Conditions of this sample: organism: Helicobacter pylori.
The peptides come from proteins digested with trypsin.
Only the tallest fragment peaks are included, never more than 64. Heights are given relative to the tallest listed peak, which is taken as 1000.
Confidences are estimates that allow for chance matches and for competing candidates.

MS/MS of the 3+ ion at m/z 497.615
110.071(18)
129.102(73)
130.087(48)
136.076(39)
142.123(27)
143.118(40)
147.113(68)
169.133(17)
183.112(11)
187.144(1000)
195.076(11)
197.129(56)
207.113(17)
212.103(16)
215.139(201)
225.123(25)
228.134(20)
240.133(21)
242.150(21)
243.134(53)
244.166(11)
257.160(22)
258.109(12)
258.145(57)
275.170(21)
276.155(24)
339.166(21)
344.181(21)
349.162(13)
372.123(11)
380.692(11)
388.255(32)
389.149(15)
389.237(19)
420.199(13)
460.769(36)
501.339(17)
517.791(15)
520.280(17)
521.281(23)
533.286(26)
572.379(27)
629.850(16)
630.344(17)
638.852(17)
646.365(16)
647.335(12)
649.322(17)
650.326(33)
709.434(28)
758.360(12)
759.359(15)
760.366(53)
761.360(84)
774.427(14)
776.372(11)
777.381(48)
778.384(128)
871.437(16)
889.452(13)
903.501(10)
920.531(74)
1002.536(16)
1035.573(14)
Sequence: TLELNPNHAILQK, near certain
Calculated monoisotopic mass: 1489.8253 Da
Explained intensity: 71%
Backbone bonds with an ion: 10 of 12
From protein: Chaperone protein HtpG (htpG, P56116)
Protein positions: 562-574
Species: Helicobacter pylori
Measured neutral mass: 1489.823 Da
Identified fragments: 110.071: Imm-H, 129.102: y1-H2O, 130.087: y1-NH3, 147.113: y1, 187.144: a2, 197.129: b2-H2O, 212.103: int(NP), 215.139: b2, 225.123: int(LE-H2O), 228.134: int(LN), 242.150: int(LQ), 243.134: int(LE), 257.160: y2-H2O, 258.145: y2-NH3, 275.170: y2, 344.181: b3, 349.162: int(PNH), 388.255: y3, 420.199: int(PNHA), 460.769: y8++, 501.339: y4, 517.791: y9++, 533.286: int(PNHAI), 572.379: y5, 629.850: y11-H2O++, 630.344: y11-NH3++, 638.852: y11++, 646.365: int(PNHAIL), 709.434: y6, 903.501: y8-NH3, 920.531: y8
Likely co-fragmented peptide: TLQEMLEK/2 at m/z 496.26, with 276.155: y2, 389.237: y3, 520.280: y4, 649.322: y5, 777.381: y6